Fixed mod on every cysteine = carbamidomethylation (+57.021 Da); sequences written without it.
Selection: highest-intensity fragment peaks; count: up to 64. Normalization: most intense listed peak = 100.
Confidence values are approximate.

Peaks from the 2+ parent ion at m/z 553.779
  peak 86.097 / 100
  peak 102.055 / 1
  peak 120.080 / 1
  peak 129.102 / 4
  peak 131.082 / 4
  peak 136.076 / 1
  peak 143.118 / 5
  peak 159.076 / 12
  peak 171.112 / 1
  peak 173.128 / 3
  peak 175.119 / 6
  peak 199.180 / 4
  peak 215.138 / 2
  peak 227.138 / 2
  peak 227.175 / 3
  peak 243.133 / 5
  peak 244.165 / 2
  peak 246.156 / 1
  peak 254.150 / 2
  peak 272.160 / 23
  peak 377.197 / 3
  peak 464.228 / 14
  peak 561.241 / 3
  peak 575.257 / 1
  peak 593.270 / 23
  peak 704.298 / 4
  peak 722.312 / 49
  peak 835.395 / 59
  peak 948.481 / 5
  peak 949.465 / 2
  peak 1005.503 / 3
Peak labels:
  86.10 immonium L/I
  835.40 y_7
  722.31 y_6
  593.27 y_5
  272.16 b_3
  464.23 y_4
  159.08 b_2
  175.12 y_1
  948.48 y_8
  243.13 internal LE
  143.12 internal GI-CO
  704.30 y_6-H2O
  199.18 internal IL-CO
  131.08 a_2
  1005.50 y_9
  377.20 y_3
  227.18 internal IL
  215.14 internal LE-CO
  244.17 a_3
  254.15 b_3-H2O
  246.16 y_2
  575.26 y_5-H2O
  171.11 internal GI
  102.06 immonium E
Sequence: TGILEESMAR
ID confidence: 99%
PTMs: none
Formula: C45H79N13O17S
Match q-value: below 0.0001
Observed mass: 1105.543 Da
Order taken from the database: none

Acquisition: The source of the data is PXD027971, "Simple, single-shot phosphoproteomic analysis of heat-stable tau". Species listed for the study: Macaca mulatta and Rattus norvegicus. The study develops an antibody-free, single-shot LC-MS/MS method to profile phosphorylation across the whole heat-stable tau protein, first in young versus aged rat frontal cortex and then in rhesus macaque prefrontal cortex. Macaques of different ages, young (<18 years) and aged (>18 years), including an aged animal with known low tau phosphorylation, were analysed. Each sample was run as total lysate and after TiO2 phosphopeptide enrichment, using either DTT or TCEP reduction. Sample details: material: dorsolateral prefrontal cortex; time: 19.5 years of age; age group: aged, low tau phosphorylation; extract: heat-stable fraction, total lysate (unenriched). Enzyme: trypsin. Measured on Q Exactive.